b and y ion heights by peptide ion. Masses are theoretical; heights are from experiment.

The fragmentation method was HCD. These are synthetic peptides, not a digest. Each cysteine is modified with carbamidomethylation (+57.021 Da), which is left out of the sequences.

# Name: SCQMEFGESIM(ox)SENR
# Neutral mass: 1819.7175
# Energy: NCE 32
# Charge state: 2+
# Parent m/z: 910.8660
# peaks
175.119 / 10 "y1"
248.070 / 56 "b2"
289.162 / 23 "y2"
376.129 / 77 "b3"
418.204 / 9 "y3"
505.237 / 34 "y4"
507.169 / 28 "b4"
636.212 / 19 "b5"
652.272 / 37 "y5"
765.356 / 15 "y6"
783.280 / 6 "b6"
852.388 / 50 "y7"
969.344 / 2 "b8"
981.431 / 22 "y8"
1038.452 / 100 "y9"
1185.521 / 78 "y10"
1314.563 / 40 "y11"
1445.604 / 18 "y12"
1573.662 / 4 "y13"

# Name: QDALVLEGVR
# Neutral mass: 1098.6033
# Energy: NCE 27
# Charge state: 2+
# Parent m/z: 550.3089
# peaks
244.093 / 27 "b2"
315.130 / 50 "b3"
331.209 / 10 "y3"
428.214 / 24 "b4"
460.251 / 14 "y4"
527.282 / 12 "b5"
573.336 / 54 "y5"
672.404 / 73 "y6"
785.488 / 100 "y7"
856.525 / 71 "y8"

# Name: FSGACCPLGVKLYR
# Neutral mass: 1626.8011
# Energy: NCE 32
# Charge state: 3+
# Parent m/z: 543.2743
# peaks
175.119 / 44 "y1"
235.108 / 31 "b2"
292.129 / 15 "b3"
338.182 / 12 "y2"
451.266 / 13 "y3"
473.298 / 31 "y8++"
553.313 / 59 "y9++"
579.361 / 15 "y4"
633.328 / 80 "y10++"
668.847 / 26 "y11++"
697.358 / 100 "y12++"
735.451 / 28 "y6"
740.874 / 75 "y13++"
945.588 / 78 "y8"
1105.619 / 18 "y9"

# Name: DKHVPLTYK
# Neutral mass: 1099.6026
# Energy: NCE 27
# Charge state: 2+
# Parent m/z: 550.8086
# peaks
147.113 / 13 "y1"
244.129 / 26 "b2"
310.176 / 12 "y2"
311.184 / 1 "y5++"
381.188 / 13 "b3"
396.224 / 1 "b7++"
411.224 / 8 "y3"
429.248 / 100 "y7++"
477.756 / 3 "b8++"
480.257 / 40 "b4"
493.295 / 40 "y8++"
524.308 / 3 "y4"
577.309 / 1 "b5"
621.361 / 87 "y5"
690.393 / 3 "b6"
720.429 / 39 "y6"
791.441 / 5 "b7"
857.488 / 46 "y7"
954.504 / 6 "b8"

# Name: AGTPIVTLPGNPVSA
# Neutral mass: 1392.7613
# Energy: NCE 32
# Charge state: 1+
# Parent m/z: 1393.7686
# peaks
230.114 / 3 "b3"
327.166 / 3 "b4"
373.208 / 44 "y4"
440.250 / 11 "b5"
487.251 / 4 "y5"
539.319 / 9 "b6"
640.366 / 7 "b7"
641.325 / 100 "y7"
753.451 / 7 "b8"
754.409 / 14 "y8"
855.457 / 2 "y9"

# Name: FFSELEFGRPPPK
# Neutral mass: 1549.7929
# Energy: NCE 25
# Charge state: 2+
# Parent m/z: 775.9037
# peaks
147.113 / 1 "y1"
244.166 / 6 "y2"
295.144 / 29 "b2"
341.218 / 16 "y3"
382.176 / 11 "b3"
438.271 / 100 "y4"
511.219 / 16 "b4"
520.798 / 7 "y9++"
557.272 / 6 "b9++"
585.319 / 9 "y10++"
594.372 / 9 "y5"
605.798 / 7 "b10++"
624.303 / 7 "b5"
628.835 / 56 "y11++"
651.394 / 43 "y6"
654.325 / 7 "b11++"
702.370 / 20 "y12++"
753.345 / 12 "b6"
798.462 / 66 "y7"
900.414 / 4 "b7"
927.505 / 69 "y8"
1040.589 / 38 "y9"
1113.536 / 80 "b9"
1169.631 / 12 "y10"
1210.589 / 5 "b10"
1256.663 / 39 "y11"
1403.732 / 1 "y12"

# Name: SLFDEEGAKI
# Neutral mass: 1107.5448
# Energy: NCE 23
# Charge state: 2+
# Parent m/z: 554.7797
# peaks
132.102 / 4 "y1"
201.123 / 37 "b2"
260.197 / 7 "y2"
331.234 / 1 "y3"
348.192 / 4 "b3"
388.255 / 4 "y4"
454.722 / 20 "y8++"
463.219 / 2 "b4"
489.232 / 2 "b9++"
511.264 / 3 "y9++"
517.298 / 4 "y5"
592.261 / 1 "b5"
646.341 / 8 "y6"
721.304 / 1 "b6"
761.368 / 24 "y7"
778.325 / 1 "b7"
849.362 / 6 "b8"
908.436 / 100 "y8"
977.457 / 3 "b9"
1021.520 / 1 "y9"

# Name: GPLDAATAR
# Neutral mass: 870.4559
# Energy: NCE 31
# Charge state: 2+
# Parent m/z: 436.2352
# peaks
155.081 / 100 "b2"
175.119 / 26 "y1"
246.156 / 4 "y2"
268.166 / 12 "b3"
383.193 / 10 "b4"
407.725 / 8 "y8++"
418.241 / 21 "y4"
454.230 / 2 "b5"
489.278 / 46 "y5"
604.305 / 62 "y6"
717.389 / 32 "y7"

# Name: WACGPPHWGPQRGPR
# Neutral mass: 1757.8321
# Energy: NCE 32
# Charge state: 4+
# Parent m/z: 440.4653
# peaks
175.119 / 20 "y1"
258.124 / 13 "b2"
329.193 / 11 "y3"
355.706 / 8 "y6++"
364.193 / 13 "y9+++"
384.217 / 50 "y7++"
396.544 / 12 "y10+++"
418.154 / 6 "b3"
477.257 / 100 "y8++"
525.224 / 9 "b9++"
545.786 / 27 "y9++"
594.313 / 44 "y10++"
767.427 / 6 "y7"

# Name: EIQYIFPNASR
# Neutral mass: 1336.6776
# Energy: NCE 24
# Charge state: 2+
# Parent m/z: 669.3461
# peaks
175.119 / 1 "y1"
243.134 / 8 "b2"
262.151 / 2 "y2"
272.646 / 1 "y5++"
333.188 / 1 "y3"
346.180 / 3 "y6++"
371.193 / 27 "b3"
402.722 / 1 "y7++"
447.231 / 2 "y4"
484.253 / 1 "y8++"
534.256 / 23 "b4"
544.284 / 64 "y5"
548.283 / 10 "y9++"
604.825 / 1 "y10++"
647.340 / 10 "b5"
691.352 / 100 "y6"
794.408 / 3 "b6"
804.436 / 43 "y7"
967.500 / 43 "y8"
1095.558 / 12 "y9"